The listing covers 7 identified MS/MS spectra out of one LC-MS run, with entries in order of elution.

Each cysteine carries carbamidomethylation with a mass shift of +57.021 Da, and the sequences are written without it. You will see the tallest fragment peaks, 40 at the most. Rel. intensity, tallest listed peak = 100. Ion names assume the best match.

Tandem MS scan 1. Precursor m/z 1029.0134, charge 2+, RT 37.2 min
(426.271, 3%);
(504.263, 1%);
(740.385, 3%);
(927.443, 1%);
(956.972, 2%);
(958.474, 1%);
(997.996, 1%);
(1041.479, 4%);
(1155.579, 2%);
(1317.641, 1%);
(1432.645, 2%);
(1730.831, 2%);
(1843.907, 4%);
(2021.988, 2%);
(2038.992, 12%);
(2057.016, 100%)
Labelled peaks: 504.263: y4; 927.443: y8; 1041.479: y9 +N; 1317.641: y11 +YL; 1432.645: y12 +D; 1730.831: y15 +VAQ; 1843.907: y16 +L; 426.271: b5; 740.385: b8 +AQD; 2057.016: prec
ID: AAALVAQDYLNGQHTHGYK (good)
Mods: none | Theoretical neutral mass: 2056.0126 Da | Mass error: -0.2 ppm | Backbone bonds with an ion: 8 of 18 | Observed mass: 2056.012 Da

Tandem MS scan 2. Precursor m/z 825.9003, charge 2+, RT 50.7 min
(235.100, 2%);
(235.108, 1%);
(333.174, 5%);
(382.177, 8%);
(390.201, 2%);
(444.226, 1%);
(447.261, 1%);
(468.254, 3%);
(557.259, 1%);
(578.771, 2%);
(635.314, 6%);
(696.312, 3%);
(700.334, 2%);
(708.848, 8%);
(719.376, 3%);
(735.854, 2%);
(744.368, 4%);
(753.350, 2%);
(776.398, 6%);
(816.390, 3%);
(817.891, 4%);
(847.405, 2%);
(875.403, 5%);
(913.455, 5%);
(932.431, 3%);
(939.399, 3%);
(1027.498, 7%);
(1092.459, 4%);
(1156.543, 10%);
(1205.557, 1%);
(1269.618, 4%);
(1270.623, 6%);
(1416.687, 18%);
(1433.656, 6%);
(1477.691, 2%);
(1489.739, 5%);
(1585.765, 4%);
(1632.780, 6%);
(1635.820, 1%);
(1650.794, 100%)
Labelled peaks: 333.174: y3 +DAK; 719.376: y6 +CLI; 776.398: y7 +G; 913.455: y8 +H; 1027.498: y9 +N; 1156.543: y10 +E; 578.771: y10(2+); 1269.618: y11 +I; 635.314: y11(2+); 1416.687: y12 +F; 708.848: y12(2+); 744.368: y13(2+) +A; 235.108: b2 +YA; 382.177: b3 +F; 875.403: b7; 932.431: b8 +G; 1092.459: b9 +C; 1205.557: b10 +L; 1433.656: b12 +ID; 700.334: y12-17(2+); 735.854: y13-17(2+); 847.405: a7; 1650.794: prec; 390.201: internal FIE; 444.226: internal GCLI; 1270.623: y11 13C
ID: YAFIENHGCLIDAK (firm)
Mods: only the fixed ones | Theoretical neutral mass: 1649.7872 Da | Mass error: -0.7 ppm | Backbone bonds with an ion: 12 of 13 | Observed mass: 1649.786 Da

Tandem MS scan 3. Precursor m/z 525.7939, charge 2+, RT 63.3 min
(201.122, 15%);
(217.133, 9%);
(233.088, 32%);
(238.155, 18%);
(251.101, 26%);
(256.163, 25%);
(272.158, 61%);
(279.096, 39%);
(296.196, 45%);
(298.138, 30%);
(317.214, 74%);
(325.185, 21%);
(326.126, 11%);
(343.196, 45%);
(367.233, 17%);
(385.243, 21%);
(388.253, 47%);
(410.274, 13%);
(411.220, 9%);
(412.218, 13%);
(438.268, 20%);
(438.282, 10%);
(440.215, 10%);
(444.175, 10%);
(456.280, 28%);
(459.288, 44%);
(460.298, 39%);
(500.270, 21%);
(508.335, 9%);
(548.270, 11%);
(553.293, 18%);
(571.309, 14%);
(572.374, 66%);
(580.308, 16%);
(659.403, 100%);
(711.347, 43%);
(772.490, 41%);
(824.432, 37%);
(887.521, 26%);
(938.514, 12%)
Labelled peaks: 317.214: y3 +LGK; 388.253: y4 +A; 459.288: y5 +A; 572.374: y6 +L; 659.403: y7 +S; 772.490: y8 +L; 887.521: y9 +D; 279.096: b2 +YD; 251.101: a2; 201.122: internal LS; 256.163: internal LAA; 272.158: internal SLA; 343.196: internal SLAA; 385.243: internal LSLA
ID: YDLSLAALGK (firm)
Mods: none | Theoretical neutral mass: 1049.5757 Da | Mass error: -2.3 ppm | Backbone bonds with an ion: 7 of 9 | Observed mass: 1049.573 Da

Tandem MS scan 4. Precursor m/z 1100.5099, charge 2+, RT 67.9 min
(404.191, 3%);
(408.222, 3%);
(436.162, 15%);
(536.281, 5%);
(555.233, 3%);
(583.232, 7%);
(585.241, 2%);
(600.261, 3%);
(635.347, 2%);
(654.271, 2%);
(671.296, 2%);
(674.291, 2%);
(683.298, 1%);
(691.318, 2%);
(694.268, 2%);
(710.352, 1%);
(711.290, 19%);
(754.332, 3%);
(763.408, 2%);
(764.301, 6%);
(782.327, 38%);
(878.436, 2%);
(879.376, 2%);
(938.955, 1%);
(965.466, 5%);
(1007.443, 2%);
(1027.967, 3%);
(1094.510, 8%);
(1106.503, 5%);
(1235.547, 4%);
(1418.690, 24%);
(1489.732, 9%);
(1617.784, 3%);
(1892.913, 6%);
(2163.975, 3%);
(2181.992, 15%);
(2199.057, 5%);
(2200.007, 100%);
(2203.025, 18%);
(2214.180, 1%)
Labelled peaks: 408.222: y3 +NFK; 536.281: y4 +Q; 635.347: y5 +V; 763.408: y6 +Q; 878.436: y7 +D; 965.466: y8 +S; 1094.510: y9 +E; 1418.690: y12 +PQV; 1489.732: y13 +A; 1617.784: y14 +Q; 1892.913: y16 +QF; 436.162: b3 +CFQ; 583.232: b4 +F; 711.290: b5 +Q; 782.327: b6 +A; 879.376: b7 +P; 1007.443: b8 +Q; 1106.503: b9 +V; 1235.547: b10 +E; 694.268: b5-17; 555.233: a4; 683.298: a5; 754.332: a6; 2200.007: prec; 404.191: internal QFQ
ID: CFQFQAPQVESDQVQNFK (firm)
Mods: only the fixed ones | Theoretical neutral mass: 2199.0055 Da | Mass error: -0.1 ppm | Backbone bonds with an ion: 14 of 17 | Source protein: Alpha-2-macroglobulin-like (LOC118936592, A0A8C7WD40) | Observed mass: 2199.005 Da

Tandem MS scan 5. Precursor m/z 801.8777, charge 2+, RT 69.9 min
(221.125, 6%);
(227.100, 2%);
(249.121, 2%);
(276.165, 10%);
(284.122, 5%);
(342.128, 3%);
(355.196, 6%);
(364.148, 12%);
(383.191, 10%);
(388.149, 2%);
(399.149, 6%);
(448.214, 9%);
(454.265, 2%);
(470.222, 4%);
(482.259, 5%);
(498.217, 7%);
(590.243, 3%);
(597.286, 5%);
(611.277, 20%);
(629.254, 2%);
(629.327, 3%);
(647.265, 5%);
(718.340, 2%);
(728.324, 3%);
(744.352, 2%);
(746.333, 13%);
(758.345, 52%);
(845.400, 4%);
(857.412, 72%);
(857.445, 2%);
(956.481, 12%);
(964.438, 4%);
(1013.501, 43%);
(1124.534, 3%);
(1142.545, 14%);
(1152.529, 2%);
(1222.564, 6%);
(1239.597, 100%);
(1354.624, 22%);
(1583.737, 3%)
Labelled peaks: 276.165: y2 +TR; 448.214: y4 +GD; 611.277: y5 +Y; 758.345: y6 +F; 857.412: y7 +V; 956.481: y8 +V; 1013.501: y9 +G; 1142.545: y10 +E; 1239.597: y11 +P; 1354.624: y12 +D; 249.121: b2 +TF; 364.148: b3 +D; 590.243: b5 +PE; 647.265: b6 +G; 746.333: b7 +V; 845.400: b8 +V; 1124.534: y10-18; 1222.564: y11-17; 629.254: b6-18; 728.324: b7-18; 221.125: a2; 718.340: a7; 227.100: internal PE; 284.122: internal PEG; 342.128: internal DPE; 383.191: internal PEGV; 399.149: internal DPEG; 482.259: internal PEGVV; 629.327: internal PEGVVF
ID: TFDPEGVVFYGDTR (firm)
Mods: none | Theoretical neutral mass: 1601.7362 Da | Mass error: +2.9 ppm | Backbone bonds with an ion: 10 of 13 | Source protein: Sex hormone-binding globulin (shbg, Q2WFI5) | Observed mass: 1601.741 Da

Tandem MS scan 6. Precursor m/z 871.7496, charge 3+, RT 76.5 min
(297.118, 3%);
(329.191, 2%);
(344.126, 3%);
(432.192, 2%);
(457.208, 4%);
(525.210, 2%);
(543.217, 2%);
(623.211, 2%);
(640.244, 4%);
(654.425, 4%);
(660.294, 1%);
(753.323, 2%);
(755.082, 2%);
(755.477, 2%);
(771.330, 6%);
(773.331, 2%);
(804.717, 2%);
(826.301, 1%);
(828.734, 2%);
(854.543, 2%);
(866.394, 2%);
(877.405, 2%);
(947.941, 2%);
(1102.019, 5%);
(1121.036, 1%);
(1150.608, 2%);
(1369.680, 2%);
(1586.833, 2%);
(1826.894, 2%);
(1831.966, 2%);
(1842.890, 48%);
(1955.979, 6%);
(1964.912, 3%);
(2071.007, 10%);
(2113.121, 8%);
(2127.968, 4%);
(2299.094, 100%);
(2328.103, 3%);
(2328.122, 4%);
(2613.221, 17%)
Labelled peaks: 329.191: y3 +PGR; 654.425: y6 +IVL; 755.477: y7 +T; 854.543: y8 +V; 1842.890: y16; 1955.979: y17 +I; 2071.007: y18 +D; 2299.094: y20 +PM; 828.734: y22(3+) +GQ; 543.217: b5; 771.330: b7 +DI; 297.118: b3-18; 525.210: b5-18; 640.244: b6-18; 753.323: b7-18; 2613.221: prec; 344.126: internal PMD; 457.208: internal PMDI
ID: EGQPMDIPCNMEGHYVTIVLPGR (good)
Mods: only the fixed ones | Theoretical neutral mass: 2612.2185 Da | Mass error: +3.2 ppm | Backbone bonds with an ion: 9 of 22 | Observed mass: 2612.227 Da

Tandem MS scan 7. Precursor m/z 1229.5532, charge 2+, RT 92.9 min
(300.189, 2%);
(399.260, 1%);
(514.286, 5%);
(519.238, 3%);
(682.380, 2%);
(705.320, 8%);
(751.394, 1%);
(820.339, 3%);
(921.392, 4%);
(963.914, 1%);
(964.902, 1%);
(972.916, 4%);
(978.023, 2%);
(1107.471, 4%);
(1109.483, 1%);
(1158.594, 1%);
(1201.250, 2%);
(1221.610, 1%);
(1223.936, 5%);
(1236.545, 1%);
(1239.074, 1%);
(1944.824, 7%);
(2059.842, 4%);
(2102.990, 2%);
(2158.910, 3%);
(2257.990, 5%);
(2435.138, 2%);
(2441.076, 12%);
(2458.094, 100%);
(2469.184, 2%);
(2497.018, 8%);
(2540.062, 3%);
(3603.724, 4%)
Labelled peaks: 519.238: y5; 705.320: y6 +W; 820.339: y7 +D; 921.392: y8 +T; 1107.471: y9 +W; 1944.824: y16; 972.916: y16(2+); 2059.842: y17 +D; 2158.910: y18 +V; 2257.990: y19 +V; 300.189: b3 +SIV; 399.260: b4 +V; 514.286: b5 +D; 682.380: b7 +PA; 963.914: y16-18(2+); 2458.094: prec
ID: SIVVDPANNFMYWTDWGDEAK (firm)
Mods: none | Theoretical neutral mass: 2457.0947 Da | Mass error: -1.2 ppm | Backbone bonds with an ion: 10 of 20 | Observed mass: 2457.092 Da

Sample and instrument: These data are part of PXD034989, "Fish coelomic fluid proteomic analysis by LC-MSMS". The peptides result from digestion with trypsin. The data come from timsTOF Pro.